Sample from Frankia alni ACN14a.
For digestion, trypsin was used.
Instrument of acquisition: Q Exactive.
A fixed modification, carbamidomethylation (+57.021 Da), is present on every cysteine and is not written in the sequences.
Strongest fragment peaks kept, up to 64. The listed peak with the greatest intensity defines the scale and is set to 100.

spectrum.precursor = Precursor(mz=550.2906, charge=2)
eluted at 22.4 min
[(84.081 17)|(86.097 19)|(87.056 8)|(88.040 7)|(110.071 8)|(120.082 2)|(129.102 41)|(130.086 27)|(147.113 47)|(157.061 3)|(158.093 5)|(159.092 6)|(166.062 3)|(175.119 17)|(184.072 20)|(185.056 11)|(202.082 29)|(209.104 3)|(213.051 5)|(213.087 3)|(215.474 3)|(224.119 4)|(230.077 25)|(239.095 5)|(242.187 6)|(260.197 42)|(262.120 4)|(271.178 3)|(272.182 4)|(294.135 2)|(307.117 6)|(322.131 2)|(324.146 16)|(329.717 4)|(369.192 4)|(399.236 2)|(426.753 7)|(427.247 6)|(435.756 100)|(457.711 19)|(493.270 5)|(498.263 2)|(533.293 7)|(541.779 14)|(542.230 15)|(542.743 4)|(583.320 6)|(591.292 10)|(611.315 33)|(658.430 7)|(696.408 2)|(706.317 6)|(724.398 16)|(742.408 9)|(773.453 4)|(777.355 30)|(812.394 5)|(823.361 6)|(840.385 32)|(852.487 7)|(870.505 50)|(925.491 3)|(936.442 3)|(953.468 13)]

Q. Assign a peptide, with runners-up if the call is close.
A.
* NDPDRLELK (confidence 0.99)

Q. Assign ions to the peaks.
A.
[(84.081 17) [imm. K-NH3]|(86.097 19) [imm. L/I]|(87.056 8) [a1]|(88.040 7) [imm. D]|(110.071 8) [?]|(120.082 2) [?]|(129.102 41) [y1-H2O]|(130.086 27) [y1-NH3]|(147.113 47) [y1]|(157.061 3) [?]|(158.093 5) [?]|(159.092 6) [?]|(166.062 3) [?]|(175.119 17) [?]|(184.072 20) [?]|(185.056 11) [?]|(202.082 29) [a2]|(209.104 3) [?]|(213.051 5) [b2-NH3]|(213.087 3) [DP internal]|(215.474 3) [?]|(224.119 4) [?]|(230.077 25) [b2]|(239.095 5) [?]|(242.187 6) [y2-H2O]|(260.197 42) [y2]|(262.120 4) [?]|(271.178 3) [?]|(272.182 4) [?]|(294.135 2) [?]|(307.117 6) [?]|(322.131 2) [?]|(324.146 16) [?]|(329.717 4) [y5^2]|(369.192 4) [?]|(399.236 2) [RLE internal]|(426.753 7) [y7-H2O^2]|(427.247 6) [y7-NH3^2]|(435.756 100) [y7^2]|(457.711 19) [?]|(493.270 5) [y8^2]|(498.263 2) [?]|(533.293 7) [?]|(541.779 14) [parent-NH3^2]|(542.230 15) [?]|(542.743 4) [?]|(583.320 6) [?]|(591.292 10) [?]|(611.315 33) [PDRLE internal]|(658.430 7) [y5]|(696.408 2) [?]|(706.317 6) [?]|(724.398 16) [PDRLEL internal]|(742.408 9) [?]|(773.453 4) [y6]|(777.355 30) [?]|(812.394 5) [a7]|(823.361 6) [b7-NH3]|(840.385 32) [b7]|(852.487 7) [y7-H2O]|(870.505 50) [y7]|(925.491 3) [?]|(936.442 3) [b8-NH3]|(953.468 13) [b8]]

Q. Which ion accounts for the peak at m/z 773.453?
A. Assignment for m/z 773.453: y6, i.e. the last 6 residues (DRLELK), charge 1+.